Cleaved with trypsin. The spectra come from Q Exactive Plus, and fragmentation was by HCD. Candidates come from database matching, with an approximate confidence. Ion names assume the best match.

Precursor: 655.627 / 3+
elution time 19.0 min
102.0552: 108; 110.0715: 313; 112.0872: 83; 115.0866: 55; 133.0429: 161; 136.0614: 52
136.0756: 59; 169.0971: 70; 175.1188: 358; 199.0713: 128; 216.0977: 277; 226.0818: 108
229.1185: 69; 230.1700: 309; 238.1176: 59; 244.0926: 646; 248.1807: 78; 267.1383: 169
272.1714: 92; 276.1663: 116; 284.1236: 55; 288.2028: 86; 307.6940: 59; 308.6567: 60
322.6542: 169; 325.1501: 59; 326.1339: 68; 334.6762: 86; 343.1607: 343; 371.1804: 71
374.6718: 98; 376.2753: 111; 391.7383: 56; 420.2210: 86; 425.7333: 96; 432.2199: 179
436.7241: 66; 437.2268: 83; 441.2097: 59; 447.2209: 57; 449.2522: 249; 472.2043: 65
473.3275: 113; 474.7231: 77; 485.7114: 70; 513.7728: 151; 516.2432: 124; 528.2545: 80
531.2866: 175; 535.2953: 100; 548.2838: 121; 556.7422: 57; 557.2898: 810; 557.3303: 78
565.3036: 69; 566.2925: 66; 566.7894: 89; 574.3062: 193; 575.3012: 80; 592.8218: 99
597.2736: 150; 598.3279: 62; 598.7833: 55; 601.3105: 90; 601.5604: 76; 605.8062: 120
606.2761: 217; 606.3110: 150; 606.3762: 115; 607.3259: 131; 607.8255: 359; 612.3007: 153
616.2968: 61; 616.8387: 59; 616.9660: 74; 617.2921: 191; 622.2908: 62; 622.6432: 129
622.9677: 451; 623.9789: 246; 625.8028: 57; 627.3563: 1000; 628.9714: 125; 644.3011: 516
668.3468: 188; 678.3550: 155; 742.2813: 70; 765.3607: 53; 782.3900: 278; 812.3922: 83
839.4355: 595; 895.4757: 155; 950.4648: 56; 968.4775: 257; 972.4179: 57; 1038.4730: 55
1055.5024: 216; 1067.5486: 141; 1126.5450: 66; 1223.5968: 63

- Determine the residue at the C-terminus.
  Arginine (R).

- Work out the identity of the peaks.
  102.0552 imm E | 110.0715 imm H | 112.0872 imm R-NH3 | 133.0429 imm C(cam) | 175.1188 y1 | 230.1700 cleaved tag | 334.6762 y5²⁺ | 432.2199 y3 | 447.2209 b2 | 516.2432 b3-H3PO4 | 528.2545 y8²⁺ | 531.2866 y4 | 612.3007 y10²⁺ | 622.9677 prec-H3PO4³⁺ | 644.3011 b4-H3PO4 | 668.3468 y5 | 742.2813 b4 | 765.3607 y6-NH3 | 782.3900 y6 | 812.3922 b6-H3PO4 | 895.4757 y7 | 972.4179 b7-H3PO4 | 1038.4730 y8-NH3 | 1055.5024 y8 | 1126.5450 y9 | 1223.5968 y10

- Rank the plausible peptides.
  [TMT6plex]-C[Carbamidomethyl]GS[Phospho]QPAC[Carbamidomethyl]LNHVQER, probability 99%

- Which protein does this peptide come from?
  BCAR3 adaptor protein, NSP family member (bcar3, F1R3Z4), residues 395 to 408.

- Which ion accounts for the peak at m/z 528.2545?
  For m/z 528.2545, the assignment is y8²⁺: the last 8 residues (CLNHVQER), charge 2+.

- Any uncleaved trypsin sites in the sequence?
  None were missed.